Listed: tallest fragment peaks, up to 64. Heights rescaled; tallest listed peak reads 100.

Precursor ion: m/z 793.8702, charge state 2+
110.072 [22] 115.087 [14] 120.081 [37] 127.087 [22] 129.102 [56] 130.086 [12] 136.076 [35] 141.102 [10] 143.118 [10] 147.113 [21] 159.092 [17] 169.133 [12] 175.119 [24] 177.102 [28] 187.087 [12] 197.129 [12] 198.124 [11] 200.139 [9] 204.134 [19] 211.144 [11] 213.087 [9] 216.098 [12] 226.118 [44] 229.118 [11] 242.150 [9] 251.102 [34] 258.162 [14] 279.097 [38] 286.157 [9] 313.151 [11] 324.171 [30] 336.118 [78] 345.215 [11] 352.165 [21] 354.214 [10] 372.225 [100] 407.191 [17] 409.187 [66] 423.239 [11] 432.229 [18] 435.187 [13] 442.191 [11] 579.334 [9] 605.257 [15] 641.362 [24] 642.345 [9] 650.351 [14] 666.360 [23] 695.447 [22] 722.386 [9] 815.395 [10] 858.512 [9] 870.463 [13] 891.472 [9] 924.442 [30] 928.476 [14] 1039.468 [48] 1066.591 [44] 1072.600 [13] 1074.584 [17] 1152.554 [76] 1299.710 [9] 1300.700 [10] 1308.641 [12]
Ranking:
  DYGVLDEESGVTFR (99%)
Elemental formula: C69H103N17O26 | Theoretical neutral mass: 1585.7260 Da | Error: -0.1 ppm | Explained intensity: 34% | Bond coverage: 8 of 13 | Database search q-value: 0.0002 | Protein: thioredoxin-dependent peroxiredoxin (GEV33_009114, A0A8J6LHL4) | Residues: 112-125 | Precursor neutral mass: 1585.726 Da
Labelled peaks:
120.081 → imm(F)
136.076 → imm(Y)
175.119 → y1
251.102 → a2
279.097 → b2
336.118 → b3
407.191 → a4
423.239 → y3
435.187 → b4
666.360 → y6
924.442 → y8
1039.468 → y9
1152.554 → y10
1308.641 → y12

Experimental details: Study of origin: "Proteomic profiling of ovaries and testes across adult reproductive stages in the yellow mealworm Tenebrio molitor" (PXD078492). Source species: Tenebrio molitor. Digestion of the proteins employed trypsin. The instrument in this experiment was Q Exactive HF; ions were fragmented by HCD.